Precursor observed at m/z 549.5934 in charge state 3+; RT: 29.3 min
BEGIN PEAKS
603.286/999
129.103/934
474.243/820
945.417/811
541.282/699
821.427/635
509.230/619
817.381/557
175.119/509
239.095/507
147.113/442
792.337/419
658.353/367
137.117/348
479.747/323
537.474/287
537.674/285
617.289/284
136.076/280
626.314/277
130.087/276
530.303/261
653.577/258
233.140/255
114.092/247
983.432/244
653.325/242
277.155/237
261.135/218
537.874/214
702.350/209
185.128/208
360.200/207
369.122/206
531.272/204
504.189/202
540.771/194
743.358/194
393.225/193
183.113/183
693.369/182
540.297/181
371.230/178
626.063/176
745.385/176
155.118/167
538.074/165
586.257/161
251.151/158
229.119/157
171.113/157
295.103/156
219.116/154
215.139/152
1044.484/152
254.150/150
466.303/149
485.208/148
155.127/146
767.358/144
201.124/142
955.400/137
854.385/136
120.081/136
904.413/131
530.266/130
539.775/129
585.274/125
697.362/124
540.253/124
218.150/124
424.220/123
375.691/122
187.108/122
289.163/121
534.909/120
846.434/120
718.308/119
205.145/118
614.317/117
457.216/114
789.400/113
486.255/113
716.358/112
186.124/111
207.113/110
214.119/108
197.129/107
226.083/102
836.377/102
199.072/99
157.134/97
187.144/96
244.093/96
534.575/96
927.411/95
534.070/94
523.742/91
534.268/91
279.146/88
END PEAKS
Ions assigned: 175.12 is y1, 289.16 is y2, 360.20 is y3, 474.24 is y4, 603.29 is y5, 702.35 is y6, 817.38 is y7, 904.41 is y8, 371.23 is b3, 486.26 is b4, 614.32 is b5, 743.36 is b6, 945.42 is b8, 1044.48 is b9, 457.22 is y4-NH3, 585.27 is y5-H2O, 586.26 is y5-NH3, 927.41 is b8-H2O
Likeliest peptide: KLEDQESDVENANR (firm)
PTMs: none
Molecular formula: C65H107N21O29
Calculated monoisotopic mass: 1645.7544 Da
Cleavages seen: 11 of 13
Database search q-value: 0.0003
Precursor neutral mass: 1645.758 Da
Order not fixed by the main ion series: K1-E3

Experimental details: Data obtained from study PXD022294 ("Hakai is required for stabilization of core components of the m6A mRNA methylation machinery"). This one is from Drosophila melanogaster. Recorded for this sample: strain: S2R+; material: cells; silac mix: Hakai knockdown (heavy) vs lacZ control knockdown (light), forward. The proteins had been digested by trypsin. The instrument in this experiment was Q Exactive Plus; ions were fragmented by HCD.